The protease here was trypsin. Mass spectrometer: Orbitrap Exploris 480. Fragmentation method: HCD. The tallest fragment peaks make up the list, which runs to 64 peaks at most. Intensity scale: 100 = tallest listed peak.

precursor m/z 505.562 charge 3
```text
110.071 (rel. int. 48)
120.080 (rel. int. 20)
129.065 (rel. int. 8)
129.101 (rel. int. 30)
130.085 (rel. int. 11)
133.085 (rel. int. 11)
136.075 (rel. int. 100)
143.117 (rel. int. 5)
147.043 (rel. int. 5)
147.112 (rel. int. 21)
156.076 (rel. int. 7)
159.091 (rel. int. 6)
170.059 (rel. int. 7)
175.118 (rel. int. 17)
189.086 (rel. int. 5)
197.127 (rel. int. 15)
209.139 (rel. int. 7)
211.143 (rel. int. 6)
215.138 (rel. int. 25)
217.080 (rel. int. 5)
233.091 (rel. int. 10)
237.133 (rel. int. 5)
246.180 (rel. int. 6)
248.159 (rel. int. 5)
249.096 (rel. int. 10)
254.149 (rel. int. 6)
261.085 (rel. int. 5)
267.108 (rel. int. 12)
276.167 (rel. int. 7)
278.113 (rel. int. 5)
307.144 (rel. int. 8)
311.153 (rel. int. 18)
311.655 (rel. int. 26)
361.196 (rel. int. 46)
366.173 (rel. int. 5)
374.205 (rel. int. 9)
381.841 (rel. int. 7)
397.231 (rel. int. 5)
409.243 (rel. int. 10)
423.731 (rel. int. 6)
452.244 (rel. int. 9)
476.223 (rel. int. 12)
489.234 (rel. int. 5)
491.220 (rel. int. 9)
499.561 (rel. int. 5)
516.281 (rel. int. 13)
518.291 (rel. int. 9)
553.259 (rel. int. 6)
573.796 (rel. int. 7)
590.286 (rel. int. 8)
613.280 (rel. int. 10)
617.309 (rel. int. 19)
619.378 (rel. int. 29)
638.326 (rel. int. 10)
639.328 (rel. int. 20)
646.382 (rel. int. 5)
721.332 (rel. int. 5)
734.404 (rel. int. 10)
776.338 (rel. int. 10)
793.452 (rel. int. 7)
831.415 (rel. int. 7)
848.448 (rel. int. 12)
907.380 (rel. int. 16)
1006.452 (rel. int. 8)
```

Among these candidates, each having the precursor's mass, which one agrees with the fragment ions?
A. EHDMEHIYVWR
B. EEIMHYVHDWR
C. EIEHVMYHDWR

Choice C (EIEHVMYHDWR).

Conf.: firm, 99%
Peak identities: 175.118 y1 | 361.196 y2 | 476.223 y3 | 613.280 y4 | 307.144 y4++ | 776.338 y5 | 907.380 y6 | 1006.452 y7 | 381.841 y8+++ | 491.220 b4-H2O | 590.286 b5-H2O | 721.332 b6-H2O | 215.138 a2 | 499.561 precursor-H2O+++ | 209.139 int HV-CO | 237.133 int HV | 249.096 int EH-H2O | 267.108 int EH | 366.173 int EHV | 110.071 immonium H | 136.075 immonium Y | 159.091 immonium W